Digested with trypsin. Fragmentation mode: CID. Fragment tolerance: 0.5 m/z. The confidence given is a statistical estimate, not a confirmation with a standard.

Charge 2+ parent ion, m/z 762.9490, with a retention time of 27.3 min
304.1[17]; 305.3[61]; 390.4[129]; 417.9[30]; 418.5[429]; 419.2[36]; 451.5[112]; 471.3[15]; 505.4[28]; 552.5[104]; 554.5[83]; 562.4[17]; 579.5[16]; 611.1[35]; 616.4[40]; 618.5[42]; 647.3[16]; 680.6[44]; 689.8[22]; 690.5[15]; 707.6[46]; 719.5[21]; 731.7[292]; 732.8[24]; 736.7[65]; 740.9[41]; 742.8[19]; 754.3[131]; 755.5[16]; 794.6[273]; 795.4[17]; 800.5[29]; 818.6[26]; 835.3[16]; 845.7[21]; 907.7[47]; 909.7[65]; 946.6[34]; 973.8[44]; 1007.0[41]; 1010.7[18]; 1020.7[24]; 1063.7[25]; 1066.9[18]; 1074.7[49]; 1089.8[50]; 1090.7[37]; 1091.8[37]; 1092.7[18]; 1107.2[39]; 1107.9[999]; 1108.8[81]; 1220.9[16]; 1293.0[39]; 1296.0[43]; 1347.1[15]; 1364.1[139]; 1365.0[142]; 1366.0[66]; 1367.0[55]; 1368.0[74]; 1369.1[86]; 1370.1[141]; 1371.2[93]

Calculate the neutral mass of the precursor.
From (m/z − 1.00728) × 2 we get 1523.883 Da.

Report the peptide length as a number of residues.
8 residues in total.

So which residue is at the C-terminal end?
That is lysine (K).

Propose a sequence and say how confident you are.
{"(+304.21)-LPTDNQTK(+304.21)": "secure"}

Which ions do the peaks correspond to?
- 1107.9: y7
- 418.5: b1
- 731.7: b4
- 794.6: y4
- 754.3: precursor-H2O++
- 390.4: a1
- 451.5: y1
- 552.5: y2
- 554.5: y7++
- 1108.8: y7 iso1
- 909.7: y5
- 1089.8: y7-H2O
- 1074.7: b7
- 973.8: b6
- 680.6: y3
- 616.4: b3
- 732.8: b4 iso1
- 845.7: b5
- 795.4: y4 iso1

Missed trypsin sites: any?
None were missed.

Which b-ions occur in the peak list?
b1, b3, b4, b5, b6 and b7.

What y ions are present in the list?
y1, y2, y3, y4, y5 and y7.